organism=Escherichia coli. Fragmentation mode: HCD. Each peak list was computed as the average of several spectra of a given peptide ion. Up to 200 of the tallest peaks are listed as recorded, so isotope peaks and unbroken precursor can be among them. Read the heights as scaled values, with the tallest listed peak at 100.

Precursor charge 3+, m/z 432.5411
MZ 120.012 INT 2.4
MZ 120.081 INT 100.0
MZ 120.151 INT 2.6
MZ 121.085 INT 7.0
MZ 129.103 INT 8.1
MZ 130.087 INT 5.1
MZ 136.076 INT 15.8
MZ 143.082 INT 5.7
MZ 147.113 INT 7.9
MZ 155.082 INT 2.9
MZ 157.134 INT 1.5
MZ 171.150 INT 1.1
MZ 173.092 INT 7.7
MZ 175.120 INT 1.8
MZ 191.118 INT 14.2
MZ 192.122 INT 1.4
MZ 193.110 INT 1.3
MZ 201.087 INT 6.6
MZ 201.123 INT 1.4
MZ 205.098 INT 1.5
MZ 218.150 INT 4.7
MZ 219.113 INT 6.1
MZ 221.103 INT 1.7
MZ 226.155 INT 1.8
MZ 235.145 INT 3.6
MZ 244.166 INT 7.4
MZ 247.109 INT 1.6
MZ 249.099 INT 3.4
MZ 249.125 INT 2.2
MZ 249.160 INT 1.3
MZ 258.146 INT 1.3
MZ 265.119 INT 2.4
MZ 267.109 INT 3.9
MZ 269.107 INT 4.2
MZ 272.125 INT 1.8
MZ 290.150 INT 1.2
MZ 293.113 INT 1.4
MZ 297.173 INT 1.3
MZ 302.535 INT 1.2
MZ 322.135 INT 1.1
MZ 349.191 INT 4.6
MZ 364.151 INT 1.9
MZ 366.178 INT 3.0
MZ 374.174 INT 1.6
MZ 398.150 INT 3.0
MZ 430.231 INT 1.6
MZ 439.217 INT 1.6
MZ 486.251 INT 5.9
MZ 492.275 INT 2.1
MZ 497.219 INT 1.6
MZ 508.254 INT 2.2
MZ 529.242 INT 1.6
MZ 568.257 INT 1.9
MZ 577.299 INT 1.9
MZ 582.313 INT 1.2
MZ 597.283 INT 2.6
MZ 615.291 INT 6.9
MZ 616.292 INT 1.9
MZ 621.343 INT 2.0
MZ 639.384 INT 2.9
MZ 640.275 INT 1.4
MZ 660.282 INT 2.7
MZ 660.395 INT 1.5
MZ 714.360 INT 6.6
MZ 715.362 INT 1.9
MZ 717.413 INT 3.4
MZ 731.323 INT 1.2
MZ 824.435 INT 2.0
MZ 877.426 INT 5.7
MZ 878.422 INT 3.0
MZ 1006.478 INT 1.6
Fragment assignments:
y1: 147.11
y2: 218.15
y3: 349.19
y4: 486.25
y5: 615.29
y6: 714.36
y7: 877.43
y7++: 439.22
b2: 219.11
b3: 290.15
y1-H2O: 129.10
y1-NH3: 130.09
y2-NH3: 201.12
y5-H2O: 597.28
a2: 191.12
int AA: 143.08
int AE-CO: 173.09
int AE: 201.09
int EH-H2O: 249.10
int EY-CO: 265.12
int EH: 267.11
int HM: 269.11
int AAE: 272.13
int EY: 293.11
int AEY: 364.15
int VEH: 366.18
int EHM: 398.15
int VEHM: 497.22
int YVEH: 529.24
imm F: 120.08
imm Y: 136.08
imm F isotope: 121.09
a2 isotope: 192.12
y5 isotope: 616.29
y6 isotope: 715.36
y7 isotope: 878.42
Possible identities:
  FAAEYVEHMAK: very high, 99%
Calculated monoisotopic mass: 1294.6016 Da; Cleavages seen: 9 of 10; Stretches of unproven order: F1-A2